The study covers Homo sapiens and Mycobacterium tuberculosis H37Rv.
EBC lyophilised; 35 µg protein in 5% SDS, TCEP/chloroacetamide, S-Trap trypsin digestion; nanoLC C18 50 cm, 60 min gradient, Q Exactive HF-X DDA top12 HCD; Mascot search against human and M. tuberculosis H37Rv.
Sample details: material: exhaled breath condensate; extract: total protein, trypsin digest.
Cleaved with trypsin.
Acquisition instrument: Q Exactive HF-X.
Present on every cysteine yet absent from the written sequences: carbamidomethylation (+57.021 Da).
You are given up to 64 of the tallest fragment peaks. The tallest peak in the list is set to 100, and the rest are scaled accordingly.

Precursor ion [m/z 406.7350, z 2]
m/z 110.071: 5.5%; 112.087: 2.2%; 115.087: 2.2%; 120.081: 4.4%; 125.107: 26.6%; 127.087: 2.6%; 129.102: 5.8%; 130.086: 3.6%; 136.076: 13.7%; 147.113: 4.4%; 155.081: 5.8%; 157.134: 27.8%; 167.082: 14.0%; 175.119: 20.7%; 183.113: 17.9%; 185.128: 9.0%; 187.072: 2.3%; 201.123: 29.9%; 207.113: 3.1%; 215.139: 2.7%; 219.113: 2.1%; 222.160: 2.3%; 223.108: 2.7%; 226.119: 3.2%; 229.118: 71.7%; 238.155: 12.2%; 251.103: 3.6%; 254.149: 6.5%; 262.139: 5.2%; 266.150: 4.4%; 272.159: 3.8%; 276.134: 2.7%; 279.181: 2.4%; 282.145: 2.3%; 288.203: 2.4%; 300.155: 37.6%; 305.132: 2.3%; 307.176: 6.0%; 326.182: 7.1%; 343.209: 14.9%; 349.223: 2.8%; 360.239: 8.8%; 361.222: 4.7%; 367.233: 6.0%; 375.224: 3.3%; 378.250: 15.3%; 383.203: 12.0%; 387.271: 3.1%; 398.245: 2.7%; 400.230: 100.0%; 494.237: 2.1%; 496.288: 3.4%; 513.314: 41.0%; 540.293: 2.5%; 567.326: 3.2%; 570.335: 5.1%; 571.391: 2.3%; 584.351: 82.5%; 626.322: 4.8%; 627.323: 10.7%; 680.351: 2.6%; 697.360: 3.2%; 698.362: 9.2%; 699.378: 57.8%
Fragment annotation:
ion	m/z
y1 +R	175.119
y3 +PA	343.209
y4 +G	400.230
y5 +L	513.314
y6 +A	584.351
y7 +D	699.378
b2 +LD	229.118
b3 +A	300.155
y3-NH3	326.182
y4-NH3	383.203
y5-NH3	496.288
y6-NH3	567.326
b3-H2O	282.145
a2	201.123
a3	272.159
internal-GP-CO	127.087
internal-GP	155.081
internal-AL-CO	157.134
internal-AL	185.128
internal-DA	187.072
internal-GPA	226.119
Imm-R-NH3	112.087
Proposed sequence: LDALGPAR [0.99]
Modified residues: none
Formula: C35H61N11O11
Calculated mass: 811.4552 Da
Share of listed intensity explained: 69%
Bond coverage: 6 of 7
Source protein: ESX-3 secretion system protein EccC3 (eccC3, P9WNA9)
Location: 273-280
Organism: Mycobacterium tuberculosis
Neutral mass: 811.455 Da